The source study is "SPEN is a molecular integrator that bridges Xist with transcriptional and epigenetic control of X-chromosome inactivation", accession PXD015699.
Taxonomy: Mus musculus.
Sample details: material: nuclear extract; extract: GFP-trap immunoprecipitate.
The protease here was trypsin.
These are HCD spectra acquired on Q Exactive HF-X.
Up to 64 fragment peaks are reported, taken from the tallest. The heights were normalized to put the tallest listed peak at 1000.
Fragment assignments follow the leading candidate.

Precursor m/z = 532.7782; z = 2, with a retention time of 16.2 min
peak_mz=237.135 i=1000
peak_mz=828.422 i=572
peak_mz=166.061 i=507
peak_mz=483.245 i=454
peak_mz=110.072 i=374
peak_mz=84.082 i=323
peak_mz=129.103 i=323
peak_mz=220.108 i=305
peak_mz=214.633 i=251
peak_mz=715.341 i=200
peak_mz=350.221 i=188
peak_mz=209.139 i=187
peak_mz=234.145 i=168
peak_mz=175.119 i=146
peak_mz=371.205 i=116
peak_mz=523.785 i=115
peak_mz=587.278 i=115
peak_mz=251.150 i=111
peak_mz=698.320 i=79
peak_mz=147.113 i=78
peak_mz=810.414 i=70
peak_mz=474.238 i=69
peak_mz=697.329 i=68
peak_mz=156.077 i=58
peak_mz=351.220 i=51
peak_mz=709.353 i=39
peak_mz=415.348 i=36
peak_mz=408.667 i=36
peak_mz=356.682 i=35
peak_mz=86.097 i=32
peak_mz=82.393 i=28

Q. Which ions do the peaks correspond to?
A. imm(K-NH3) (84.082) | imm(L/I) (86.097) | imm(H) (110.072) | y1-H2O (129.103) | y1 (147.113) | a2 (209.139) | y2 (234.145) | b2 (237.135) | int(HL) (251.150) | b3 (350.221) | y3 (371.205) | y8-H2O++ (474.238) | y8++ (483.245) | y5 (587.278) | y6-H2O (697.329) | y6 (715.341) | y7-H2O (810.414) | y7 (828.422)

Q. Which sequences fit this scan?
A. VHLQSEHSK (99%)

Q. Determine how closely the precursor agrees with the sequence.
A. Theory gives m/z 532.7778; the error is then +0.7 ppm.

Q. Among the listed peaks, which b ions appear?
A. b2 and b3.

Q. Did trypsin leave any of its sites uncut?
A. No site was missed.